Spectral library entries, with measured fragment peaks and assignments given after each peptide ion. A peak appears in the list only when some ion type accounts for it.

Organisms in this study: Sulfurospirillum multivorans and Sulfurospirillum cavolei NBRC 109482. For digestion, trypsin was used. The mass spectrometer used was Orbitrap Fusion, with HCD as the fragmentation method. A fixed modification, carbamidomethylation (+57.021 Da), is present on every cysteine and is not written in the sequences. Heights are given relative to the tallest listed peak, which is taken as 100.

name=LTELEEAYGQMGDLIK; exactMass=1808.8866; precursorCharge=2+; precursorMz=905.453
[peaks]
129.10: 8 (y1-H2O)
130.09: 8 (y1-NH3)
136.08: 8 (imm(Y))
147.11: 21 (y1)
187.14: 19 (a2)
197.13: 53 (b2-H2O)
213.09: 7 (internal TE-H2O)
215.14: 40 (b2)
225.12: 10 (internal EL-H2O)
231.10: 19 (internal TE)
241.08: 5 (internal EE-H2O)
243.13: 27 (internal EL)
259.09: 11 (internal EE)
260.20: 12 (y2)
286.14: 4 (internal GDL)
304.10: 3 (internal MGD)
312.12: 4 (internal EEA-H2O)
326.17: 76 (b3-H2O)
330.13: 10 (internal EEA)
344.18: 58 (b3)
349.15: 3 (internal YGQ)
354.17: 11 (internal ELE-H2O)
372.18: 19 (internal ELE)
373.28: 13 (y3)
417.18: 4 (internal MGDL)
429.27: 9 (a4)
439.26: 9 (b4-H2O)
443.21: 6 (internal LEEA)
457.27: 15 (b4)
473.22: 17 (internal TELE)
488.31: 8 (y4)
501.22: 5 (internal ELEE)
545.33: 28 (y5)
558.31: 5 (a5)
568.30: 9 (b5-H2O)
586.31: 10 (b5)
676.37: 28 (y6)
687.36: 3 (a6)
697.34: 8 (b6-H2O)
715.35: 10 (b6)
768.38: 7 (b7-H2O)
786.39: 8 (b7)
787.40: 7 (y7-NH3)
804.43: 9 (y7)
844.42: 3 (y8-NH3)
861.45: 100 (y8)
931.44: 3 (b8-H2O)
949.45: 5 (b8)
1024.51: 81 (y9)
1095.55: 62 (y10)
1206.58: 7 (y11-H2O)
1224.60: 50 (y11)
1335.63: 6 (y12-H2O)
1353.64: 39 (y12)
1466.72: 13 (y13)
1595.77: 5 (y14)
END
How sure: firm, 99%

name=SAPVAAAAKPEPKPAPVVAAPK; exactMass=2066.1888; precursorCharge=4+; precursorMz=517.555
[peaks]
129.10: 58 (y1-H2O)
131.08: 100 (a2)
147.11: 7 (y1)
159.08: 43 (b2)
214.12: 9 (internal AAA)
226.16: 34 (y2-H2O)
228.13: 21 (a3)
244.17: 46 (y2)
268.17: 29 (internal APV)
285.16: 14 (internal AAAA)
315.20: 8 (y3)
339.20: 21 (internal APVA)
341.22: 33 (y7++)
367.23: 4 (internal APVV)
386.24: 13 (y4)
410.24: 26 (internal PVAAA)
425.26: 19 (y9++)
434.26: 9 (y13+++)
438.27: 7 (internal PVVAA)
452.25: 5 (internal KPEP)
478.04: 42 (y20++++)
478.29: 39 (y20++++ M+1)
481.28: 16 (internal PVAAAA)
485.31: 18 (y5)
524.32: 4 (y16+++)
537.84: 18 (y11++)
548.00: 8 (y17+++)
571.67: 34 (y18+++)
584.38: 7 (y6)
604.70: 12 (y19+++)
620.34: 4 (internal PEPKPA)
637.05: 25 (y20+++)
639.35: 10 (b8)
650.89: 31 (y13++)
681.43: 40 (y7)
714.93: 7 (y14++)
750.42: 6 (b9-NH3)
750.45: 9 (y15++)
752.47: 8 (y8)
785.97: 14 (y16++)
821.49: 16 (y17++)
849.52: 54 (y9)
857.01: 43 (y18++)
864.50: 14 (b10)
906.54: 9 (y19++)
1074.67: 8 (y11)
1300.77: 11 (y13)
END
How sure: firm, 99%

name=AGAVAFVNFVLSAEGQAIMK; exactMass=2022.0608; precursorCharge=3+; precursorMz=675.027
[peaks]
101.07: 9 (a2)
102.05: 13 (imm(E))
120.08: 100 (imm(F))
129.07: 8 (b2)
129.10: 52 (y1-H2O)
130.09: 11 (y1-NH3)
147.11: 23 (y1)
200.10: 21 (b3)
228.13: 11 (internal GAV)
257.12: 9 (internal GQA)
271.18: 15 (a4)
278.15: 11 (y2)
299.17: 15 (b4)
342.21: 9 (a5)
361.19: 22 (internal FVN)
370.21: 20 (b5)
386.17: 11 (internal AEGQ)
432.22: 15 (internal AFVN)
462.27: 18 (y4)
474.27: 8 (internal NFVL)
517.28: 13 (b6)
590.33: 9 (y5)
616.34: 8 (b7)
647.36: 47 (y6)
713.36: 15 (b8-NH3)
730.39: 20 (b8)
758.38: 8 (y7-H2O)
776.40: 44 (y7)
847.43: 25 (y8)
860.43: 9 (b9-NH3)
877.46: 13 (b9)
934.47: 65 (y9)
976.53: 16 (b10)
1047.55: 63 (y10)
1146.62: 12 (y11)
END
How sure: firm, 99%

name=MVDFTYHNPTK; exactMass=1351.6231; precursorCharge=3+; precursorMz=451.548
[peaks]
129.10: 100 (y1-H2O)
130.09: 58 (y1-NH3)
136.08: 17 (imm(Y))
147.11: 91 (y1)
203.12: 82 (a2)
231.12: 7 (b2)
248.16: 9 (y2)
345.21: 22 (y3)
346.14: 8 (b3)
364.15: 8 (internal DFT)
415.17: 9 (internal YHN)
430.72: 9 (y7++)
459.26: 22 (y4)
504.25: 19 (y8++)
516.22: 14 (internal TYHN)
561.77: 17 (y9++)
596.32: 24 (y5)
759.38: 23 (y6)
860.43: 25 (y7)
END
How sure: firm, 99%

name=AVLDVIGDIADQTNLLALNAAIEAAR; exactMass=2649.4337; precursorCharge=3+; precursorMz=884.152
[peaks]
143.12: 13 (a2)
171.11: 24 (b2)
175.12: 15 (y1)
186.09: 13 (internal NA)
200.14: 10 (internal NL-CO)
201.12: 8 (internal LD-CO)
215.14: 5 (internal IE-CO)
228.13: 7 (internal NL)
229.12: 9 (internal LD)
243.13: 6 (internal IE)
244.09: 6 (internal DQ)
246.16: 7 (y2)
270.18: 5 (internal VIG)
284.20: 8 (b3)
286.14: 10 (internal IGD)
299.17: 8 (internal ALN)
300.16: 6 (internal DIA)
317.19: 13 (y3)
328.19: 13 (internal VLD)
381.21: 5 (b4-H2O)
385.21: 15 (internal DVIG)
399.22: 48 (b4)
446.24: 27 (y4)
470.30: 14 (a5)
498.29: 59 (b5)
559.32: 16 (y5)
583.38: 7 (a6)
611.38: 22 (b6)
630.36: 43 (y6)
668.40: 5 (b7)
701.39: 34 (y7)
783.42: 16 (b8)
798.41: 5 (y8-NH3)
815.44: 81 (y8)
896.51: 16 (b9)
911.50: 6 (y9-NH3)
928.52: 75 (y9)
967.54: 7 (b10)
982.53: 11 (y10-NH3)
999.56: 100 (y10)
1112.64: 52 (y11)
1210.63: 5 (b12)
1225.73: 7 (y12)
1339.77: 9 (y13)
END
How sure: firm, 99%